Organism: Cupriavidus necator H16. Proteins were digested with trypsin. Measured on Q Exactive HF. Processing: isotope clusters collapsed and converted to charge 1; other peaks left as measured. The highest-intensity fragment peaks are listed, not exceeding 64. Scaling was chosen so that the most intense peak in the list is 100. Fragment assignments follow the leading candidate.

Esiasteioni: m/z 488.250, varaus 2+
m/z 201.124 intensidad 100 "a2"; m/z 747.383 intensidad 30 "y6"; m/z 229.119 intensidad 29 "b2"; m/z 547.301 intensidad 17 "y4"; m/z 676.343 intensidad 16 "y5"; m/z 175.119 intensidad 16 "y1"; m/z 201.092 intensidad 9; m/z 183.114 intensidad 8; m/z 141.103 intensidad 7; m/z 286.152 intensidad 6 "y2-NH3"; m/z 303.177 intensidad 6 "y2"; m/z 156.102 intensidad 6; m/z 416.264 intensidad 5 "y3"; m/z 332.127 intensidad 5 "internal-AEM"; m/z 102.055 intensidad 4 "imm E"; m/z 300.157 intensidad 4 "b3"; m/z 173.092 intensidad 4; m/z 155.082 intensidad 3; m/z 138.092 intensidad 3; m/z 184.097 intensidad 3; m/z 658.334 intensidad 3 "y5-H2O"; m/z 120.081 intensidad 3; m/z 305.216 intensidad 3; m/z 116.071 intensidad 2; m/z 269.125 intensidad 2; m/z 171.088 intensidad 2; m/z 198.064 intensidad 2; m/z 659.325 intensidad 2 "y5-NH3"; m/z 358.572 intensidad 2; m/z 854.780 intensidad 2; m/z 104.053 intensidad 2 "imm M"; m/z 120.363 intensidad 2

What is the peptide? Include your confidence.
DLAEMIQR
Confidence in the match: 99%
Close rivals: nothing close